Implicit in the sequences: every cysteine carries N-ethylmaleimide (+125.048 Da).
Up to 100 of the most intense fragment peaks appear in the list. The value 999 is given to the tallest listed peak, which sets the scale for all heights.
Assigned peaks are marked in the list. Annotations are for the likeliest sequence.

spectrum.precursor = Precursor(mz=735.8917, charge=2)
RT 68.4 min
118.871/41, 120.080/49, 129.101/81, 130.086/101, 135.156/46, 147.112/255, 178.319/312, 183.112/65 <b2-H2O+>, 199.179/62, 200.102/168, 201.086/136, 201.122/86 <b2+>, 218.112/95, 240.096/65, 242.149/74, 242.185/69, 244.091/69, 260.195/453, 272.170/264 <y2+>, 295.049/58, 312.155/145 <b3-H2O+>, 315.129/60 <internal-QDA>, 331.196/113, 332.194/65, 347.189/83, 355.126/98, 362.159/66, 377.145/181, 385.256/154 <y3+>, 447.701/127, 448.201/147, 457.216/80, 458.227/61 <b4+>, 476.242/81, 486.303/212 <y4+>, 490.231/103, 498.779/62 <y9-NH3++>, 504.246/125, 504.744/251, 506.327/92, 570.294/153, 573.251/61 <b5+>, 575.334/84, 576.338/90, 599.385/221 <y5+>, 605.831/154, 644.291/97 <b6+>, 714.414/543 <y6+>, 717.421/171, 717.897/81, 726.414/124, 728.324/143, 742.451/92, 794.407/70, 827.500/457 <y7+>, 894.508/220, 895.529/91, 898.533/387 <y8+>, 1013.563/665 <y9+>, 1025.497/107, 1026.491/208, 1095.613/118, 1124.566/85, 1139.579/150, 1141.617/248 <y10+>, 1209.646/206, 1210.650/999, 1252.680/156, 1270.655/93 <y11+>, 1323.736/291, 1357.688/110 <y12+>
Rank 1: LSEQDAIDLTLPR
Match confidence: confident, 99%
Molecular formula: C63H107N17O23 | Theoretical neutral mass: 1469.7726 Da | Precursor error: -2.5 ppm | Explained intensity: 35% | Cleavages seen: 11 of 12 | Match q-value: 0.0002 | Protein: DNA replication complex GINS protein PSF3 (FGENESH: predicted gene_2.341, A0A0K3CDS8) | Precursor neutral mass: 1469.769 Da | Residues the ladder does not order: P12-R13

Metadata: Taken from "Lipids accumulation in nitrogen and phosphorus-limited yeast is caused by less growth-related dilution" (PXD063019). The study's record names Yarrowia lipolytica and Rhodotorula toruloides. Recorded for this sample: strain: IFO0880; material: cells; method: label-free data-dependent acquisition, Orbitrap Fusion Lumos. Enzyme used for proteolysis: trypsin. Fragmented using HCD.